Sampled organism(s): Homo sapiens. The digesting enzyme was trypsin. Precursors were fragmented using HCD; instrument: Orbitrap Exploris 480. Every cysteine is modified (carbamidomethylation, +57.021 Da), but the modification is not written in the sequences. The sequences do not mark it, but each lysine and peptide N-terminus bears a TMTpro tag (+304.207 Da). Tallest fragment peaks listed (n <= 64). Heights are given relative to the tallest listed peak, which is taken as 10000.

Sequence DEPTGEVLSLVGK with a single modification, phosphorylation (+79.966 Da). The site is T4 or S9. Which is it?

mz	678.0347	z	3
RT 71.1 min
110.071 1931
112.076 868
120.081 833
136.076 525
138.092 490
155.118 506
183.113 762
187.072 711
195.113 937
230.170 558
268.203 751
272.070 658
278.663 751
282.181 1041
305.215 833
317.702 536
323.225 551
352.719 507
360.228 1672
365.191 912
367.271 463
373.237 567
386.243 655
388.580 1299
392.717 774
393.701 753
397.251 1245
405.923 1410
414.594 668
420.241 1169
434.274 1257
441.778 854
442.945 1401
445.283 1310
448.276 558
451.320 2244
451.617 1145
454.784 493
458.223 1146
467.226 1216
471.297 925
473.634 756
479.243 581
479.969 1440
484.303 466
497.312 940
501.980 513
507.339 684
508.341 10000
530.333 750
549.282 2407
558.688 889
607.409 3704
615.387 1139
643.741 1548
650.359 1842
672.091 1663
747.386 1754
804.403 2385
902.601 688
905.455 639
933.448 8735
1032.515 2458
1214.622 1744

The observation of b5 at 804.403, b6 at 933.448 and b7 at 1032.515 is consistent with S9 and inconsistent with T4. Answer: S9 (DEPTGEVLS[+79.9663]LVGK).

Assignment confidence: near certain, 99%
Interpreted peaks:
y1 +K	451.320
y2 +G	508.341
y3 +V	607.409
b1 +D	420.241
b2 +E	549.282
b4 +PT	747.386
b5 +G	804.403
b6 +E	933.448
b7 +V	1032.515
y6-H3PO4	902.601
b9-H3PO4	1214.622
a6	905.455
int GE	187.072
intact tag	305.215